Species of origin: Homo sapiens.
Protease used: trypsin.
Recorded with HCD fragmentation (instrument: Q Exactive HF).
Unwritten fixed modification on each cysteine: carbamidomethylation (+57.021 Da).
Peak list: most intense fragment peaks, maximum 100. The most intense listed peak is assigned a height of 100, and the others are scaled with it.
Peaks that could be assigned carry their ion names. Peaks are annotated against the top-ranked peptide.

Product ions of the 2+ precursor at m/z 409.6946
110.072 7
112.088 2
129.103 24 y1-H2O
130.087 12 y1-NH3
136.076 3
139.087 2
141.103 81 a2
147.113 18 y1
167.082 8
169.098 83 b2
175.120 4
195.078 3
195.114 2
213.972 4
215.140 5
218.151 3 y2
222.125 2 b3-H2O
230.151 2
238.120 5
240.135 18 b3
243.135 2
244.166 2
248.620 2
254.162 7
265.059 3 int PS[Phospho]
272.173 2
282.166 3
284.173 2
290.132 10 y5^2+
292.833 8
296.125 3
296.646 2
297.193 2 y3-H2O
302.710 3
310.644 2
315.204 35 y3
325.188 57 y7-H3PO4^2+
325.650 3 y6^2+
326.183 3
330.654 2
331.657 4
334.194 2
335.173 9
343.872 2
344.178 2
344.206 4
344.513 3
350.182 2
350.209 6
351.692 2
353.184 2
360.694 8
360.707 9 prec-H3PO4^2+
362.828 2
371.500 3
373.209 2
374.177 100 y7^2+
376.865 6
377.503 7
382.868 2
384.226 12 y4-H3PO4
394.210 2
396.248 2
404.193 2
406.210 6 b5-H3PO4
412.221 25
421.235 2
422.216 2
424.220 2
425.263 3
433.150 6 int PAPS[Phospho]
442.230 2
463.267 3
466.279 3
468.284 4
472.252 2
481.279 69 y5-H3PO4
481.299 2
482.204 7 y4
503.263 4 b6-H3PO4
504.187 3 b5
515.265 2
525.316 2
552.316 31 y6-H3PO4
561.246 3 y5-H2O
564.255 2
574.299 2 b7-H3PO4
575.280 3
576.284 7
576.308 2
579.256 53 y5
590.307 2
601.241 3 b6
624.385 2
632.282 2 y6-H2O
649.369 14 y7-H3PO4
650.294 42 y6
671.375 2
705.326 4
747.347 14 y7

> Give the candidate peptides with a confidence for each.
APAPS[Phospho]PAK [99%]

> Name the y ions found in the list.
y1, y2, y3, y4, y5, y6 and y7.